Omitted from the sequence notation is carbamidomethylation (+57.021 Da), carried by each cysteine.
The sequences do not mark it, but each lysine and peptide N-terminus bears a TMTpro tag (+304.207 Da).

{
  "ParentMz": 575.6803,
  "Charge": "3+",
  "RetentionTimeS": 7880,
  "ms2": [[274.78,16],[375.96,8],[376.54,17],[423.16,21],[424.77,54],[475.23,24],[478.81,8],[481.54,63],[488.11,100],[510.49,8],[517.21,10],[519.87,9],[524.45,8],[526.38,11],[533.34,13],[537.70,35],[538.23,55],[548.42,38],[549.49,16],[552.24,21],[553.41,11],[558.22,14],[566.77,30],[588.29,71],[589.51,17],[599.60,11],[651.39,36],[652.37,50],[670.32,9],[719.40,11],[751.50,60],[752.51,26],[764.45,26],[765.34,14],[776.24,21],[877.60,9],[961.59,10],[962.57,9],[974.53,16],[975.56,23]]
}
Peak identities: 423.16 y3; 475.23 b2; 481.54 b6++; 488.11 y8++; 538.23 b7++; 552.24 y4; 588.29 b3; 651.39 y5; 652.37 b9++; 751.50 b4; 752.51 b4 iso1; 764.45 y6; 765.34 y6 iso1; 776.24 b11++; 877.60 y7; 961.59 b6; 974.53 y8
ID: AVIYPILVEFTR
Probability: 99%
Competing matches: nothing close
Chemical formula: C77[13C]7H134N16[15N]2O20
Theoretical neutral mass: 1724.0197 Da
Cleavages seen: 9 of 11
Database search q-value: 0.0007
Protein: Hypoxia up-regulated protein 1 (Hyou1, Q9JKR6)

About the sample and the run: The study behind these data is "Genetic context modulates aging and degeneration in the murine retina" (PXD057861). Source organism: Mus musculus. Conditions of this sample: material: retina; mixed conditions: nine mouse strains at 4, 12 and 18 months, both sexes, plus pooled carrier channel. Digestion enzyme: trypsin. Acquisition details: instrument Orbitrap Eclipse, fragmentation CID. The fragment scans are low resolution (about ±0.5 m/z).